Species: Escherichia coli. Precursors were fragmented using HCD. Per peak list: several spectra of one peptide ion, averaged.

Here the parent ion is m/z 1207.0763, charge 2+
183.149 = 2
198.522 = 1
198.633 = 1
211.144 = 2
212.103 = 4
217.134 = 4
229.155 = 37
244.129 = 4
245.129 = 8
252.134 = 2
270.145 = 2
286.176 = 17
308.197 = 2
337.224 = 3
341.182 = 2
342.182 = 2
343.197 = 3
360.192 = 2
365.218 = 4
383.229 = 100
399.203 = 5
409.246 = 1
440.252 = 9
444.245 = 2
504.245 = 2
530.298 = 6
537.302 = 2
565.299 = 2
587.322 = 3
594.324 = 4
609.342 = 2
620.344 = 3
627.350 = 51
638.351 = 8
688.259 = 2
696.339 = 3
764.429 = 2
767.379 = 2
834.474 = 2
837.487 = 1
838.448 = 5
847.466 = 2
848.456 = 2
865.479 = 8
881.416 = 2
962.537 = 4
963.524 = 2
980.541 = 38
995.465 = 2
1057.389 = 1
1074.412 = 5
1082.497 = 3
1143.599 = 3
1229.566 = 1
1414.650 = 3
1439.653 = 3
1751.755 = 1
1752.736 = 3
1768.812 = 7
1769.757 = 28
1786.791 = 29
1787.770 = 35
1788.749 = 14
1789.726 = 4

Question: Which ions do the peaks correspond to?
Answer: 365.22 -> y3 +AFK; 565.30 -> y5 +AE; 696.34 -> y6 +M; 767.38 -> y7 +A; 881.42 -> y8 +N; 995.47 -> y9 +N; 1082.50 -> y10 +S; 1229.57 -> y11 +F; 1414.65 -> y13 +AN; 1786.79 -> y16 +QED; 286.18 -> b3 +IAT; 1769.76 -> y16-NH3; 1787.77 -> y16 isotope; 1788.75 -> y16 2nd isotope; 1789.73 -> y16 3rd isotope

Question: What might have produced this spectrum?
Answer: IATVNKQEDANFSNNAMAEAFK (0.99)

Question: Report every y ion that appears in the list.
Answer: y3, y5, y6, y7, y8, y9, y10, y11, y13 and y16.

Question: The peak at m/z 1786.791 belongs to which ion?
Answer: m/z 1786.791, ion y16, the last 16 residues (QEDANFSNNAMAEAFK), charge 1+.